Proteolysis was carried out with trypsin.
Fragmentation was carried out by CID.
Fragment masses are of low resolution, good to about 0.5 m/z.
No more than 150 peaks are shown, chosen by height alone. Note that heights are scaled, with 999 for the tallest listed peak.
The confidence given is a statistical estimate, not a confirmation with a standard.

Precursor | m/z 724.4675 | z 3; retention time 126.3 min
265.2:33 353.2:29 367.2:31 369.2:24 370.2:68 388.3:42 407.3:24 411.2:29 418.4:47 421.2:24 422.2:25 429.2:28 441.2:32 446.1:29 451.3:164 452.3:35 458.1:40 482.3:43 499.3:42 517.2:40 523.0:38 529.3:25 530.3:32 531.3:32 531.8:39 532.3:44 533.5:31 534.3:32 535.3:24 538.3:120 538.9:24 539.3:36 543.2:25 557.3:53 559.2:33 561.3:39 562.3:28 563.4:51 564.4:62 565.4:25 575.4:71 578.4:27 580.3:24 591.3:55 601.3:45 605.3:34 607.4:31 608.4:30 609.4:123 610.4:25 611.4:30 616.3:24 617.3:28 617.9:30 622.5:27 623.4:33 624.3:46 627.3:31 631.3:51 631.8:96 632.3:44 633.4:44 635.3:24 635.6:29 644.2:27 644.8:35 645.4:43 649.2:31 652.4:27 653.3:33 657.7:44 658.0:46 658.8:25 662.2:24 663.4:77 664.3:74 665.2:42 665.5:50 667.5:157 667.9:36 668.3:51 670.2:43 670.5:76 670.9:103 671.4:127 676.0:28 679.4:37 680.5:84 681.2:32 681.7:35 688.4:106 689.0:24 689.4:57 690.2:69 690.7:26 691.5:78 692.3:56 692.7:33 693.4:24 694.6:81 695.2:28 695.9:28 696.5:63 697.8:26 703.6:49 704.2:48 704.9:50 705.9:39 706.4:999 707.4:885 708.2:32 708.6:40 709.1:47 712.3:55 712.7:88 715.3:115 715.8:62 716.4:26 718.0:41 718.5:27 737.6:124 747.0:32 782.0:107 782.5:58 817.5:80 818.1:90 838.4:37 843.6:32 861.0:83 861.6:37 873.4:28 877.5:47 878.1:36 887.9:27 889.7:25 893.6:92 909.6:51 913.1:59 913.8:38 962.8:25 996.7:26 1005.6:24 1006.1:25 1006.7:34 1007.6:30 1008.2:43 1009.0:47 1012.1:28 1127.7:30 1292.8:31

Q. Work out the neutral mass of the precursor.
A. Take the m/z, subtract 1.00728, multiply what remains by 3, and you get 2170.381 Da.

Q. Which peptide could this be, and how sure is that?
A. [TMTpro]-K[TMTpro]ILVSLATGAASK[TMTpro]
Confidence in the match: 99%

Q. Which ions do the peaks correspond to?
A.
mz,ion
451.3,y1
452.3,y1 isotope
538.3,y2
609.4,y3
610.4,y3 isotope
631.8,b6 2+
667.5,b7 2+
680.5,y4
782.0,b10 2+
861.0,b12 2+
909.6,y7

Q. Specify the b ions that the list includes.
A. b6, b7, b10 and b12.